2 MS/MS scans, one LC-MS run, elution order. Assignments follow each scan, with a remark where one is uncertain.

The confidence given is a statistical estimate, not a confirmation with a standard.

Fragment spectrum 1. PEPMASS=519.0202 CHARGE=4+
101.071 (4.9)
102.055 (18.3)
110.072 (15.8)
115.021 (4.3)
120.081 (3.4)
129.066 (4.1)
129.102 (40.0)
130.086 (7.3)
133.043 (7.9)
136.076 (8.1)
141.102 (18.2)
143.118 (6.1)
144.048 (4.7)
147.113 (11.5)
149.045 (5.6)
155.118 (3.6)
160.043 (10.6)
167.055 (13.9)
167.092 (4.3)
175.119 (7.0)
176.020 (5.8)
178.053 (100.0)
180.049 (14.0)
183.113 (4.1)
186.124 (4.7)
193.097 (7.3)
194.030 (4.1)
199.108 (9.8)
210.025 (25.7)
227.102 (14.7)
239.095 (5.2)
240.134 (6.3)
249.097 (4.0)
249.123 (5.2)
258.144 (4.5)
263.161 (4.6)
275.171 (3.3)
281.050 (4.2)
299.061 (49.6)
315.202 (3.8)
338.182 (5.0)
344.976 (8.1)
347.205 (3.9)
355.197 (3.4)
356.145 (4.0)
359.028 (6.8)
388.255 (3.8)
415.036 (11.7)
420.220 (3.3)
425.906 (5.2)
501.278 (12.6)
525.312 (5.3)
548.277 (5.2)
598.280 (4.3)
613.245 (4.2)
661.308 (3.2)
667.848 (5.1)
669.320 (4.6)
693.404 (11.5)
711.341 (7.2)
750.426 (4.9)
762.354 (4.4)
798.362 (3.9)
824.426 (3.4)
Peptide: [Carbamidomethyl]-KPEEGAEPEKEVPAHLQK
Probability correct: 35%
Could also be: KPEE[Carbamidomethyl]GAEPEKEVPAHLQK - 25%; K[Carbamidomethyl]PEEGAEPEKEVPAHLQK - 10%
The peaks do not settle the modification site.
Ions assigned (top candidate): 147.11 [y1], 275.17 [y2], 388.26 [y3], 525.31 [y4], 263.16 [y4^2+], 693.40 [y6], 347.21 [y6^2+], 425.91 [y11^3+], 186.12 [b1], 598.28 [b5], 669.32 [b6], 798.36 [b7], 129.10 [y1-18], 130.09 [y1-17], 258.14 [y2-17], 101.07 [immonium Q], 102.06 [immonium E], 110.07 [immonium H]

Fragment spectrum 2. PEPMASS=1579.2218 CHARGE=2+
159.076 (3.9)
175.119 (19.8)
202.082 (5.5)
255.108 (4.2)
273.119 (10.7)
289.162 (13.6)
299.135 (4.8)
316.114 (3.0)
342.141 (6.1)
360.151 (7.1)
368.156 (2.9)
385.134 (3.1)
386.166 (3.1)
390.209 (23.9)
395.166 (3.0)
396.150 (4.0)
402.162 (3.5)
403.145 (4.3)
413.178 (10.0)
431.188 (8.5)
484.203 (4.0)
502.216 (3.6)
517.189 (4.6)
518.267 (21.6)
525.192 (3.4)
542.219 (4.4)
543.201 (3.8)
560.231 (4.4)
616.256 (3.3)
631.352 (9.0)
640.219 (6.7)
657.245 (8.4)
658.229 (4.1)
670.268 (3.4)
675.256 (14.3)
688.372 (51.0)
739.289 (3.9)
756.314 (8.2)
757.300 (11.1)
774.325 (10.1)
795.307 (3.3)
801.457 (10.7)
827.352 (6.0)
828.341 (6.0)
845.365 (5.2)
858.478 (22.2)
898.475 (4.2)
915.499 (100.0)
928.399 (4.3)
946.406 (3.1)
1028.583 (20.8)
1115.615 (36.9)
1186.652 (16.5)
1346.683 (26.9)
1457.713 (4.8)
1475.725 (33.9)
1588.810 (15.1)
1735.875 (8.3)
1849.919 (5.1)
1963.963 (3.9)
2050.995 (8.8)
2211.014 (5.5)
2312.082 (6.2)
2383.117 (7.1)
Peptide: SANSAEDVATC[Carbamidomethyl]SNNFIEC[Carbamidomethyl]ASIGGLGLQTNR as its M+1 isotope
Probability correct: 99%
Could also be: none
Monoisotopic mass: 3155.4248 Da
Bonds covered: 28 of 29
Residues whose order the peaks leave open: S1-A2
Ions assigned: 175.12 [y1], 289.16 [y2], 390.21 [y3], 518.27 [y4], 631.35 [y5], 688.37 [y6], 801.46 [y7], 858.48 [y8], 915.50 [y9], 1028.58 [y10], 1115.62 [y11], 1186.65 [y12], 1346.68 [y13], 1475.73 [y14], 1588.81 [y15], 1735.88 [y16], 1849.92 [y17], 1963.96 [y18], 2051.00 [y19], 2211.01 [y20], 2312.08 [y21], 2383.12 [y22], 159.08 [b2], 273.12 [b3], 360.15 [b4], 431.19 [b5], 560.23 [b6], 675.26 [b7], 774.33 [b8], 845.37 [b9], 946.41 [b10], 898.48 [y9-17], 1457.71 [y14-18], 255.11 [b3-18], 342.14 [b4-18], 413.18 [b5-18], 542.22 [b6-18], 543.20 [b6-17], 657.25 [b7-18], 658.23 [b7-17], 756.31 [b8-18], 757.30 [b8-17], 827.35 [b9-18], 828.34 [b9-17], 928.40 [b10-18], 202.08 [int(NS)], 316.11 [int(AED)], 402.16 [int(NSAE)], 403.15 [int(SAED)]

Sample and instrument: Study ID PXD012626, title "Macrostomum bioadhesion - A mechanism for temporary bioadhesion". The origin of the sample is Macrostomum lignano. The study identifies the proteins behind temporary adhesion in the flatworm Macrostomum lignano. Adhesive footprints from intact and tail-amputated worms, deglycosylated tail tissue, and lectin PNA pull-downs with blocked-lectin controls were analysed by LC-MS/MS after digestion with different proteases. Experimental condition: strain: DV1; material: adhesive footprints. Proteins were cut into peptides with trypsin. MS2 spectra: HCD, acquired on Q Exactive.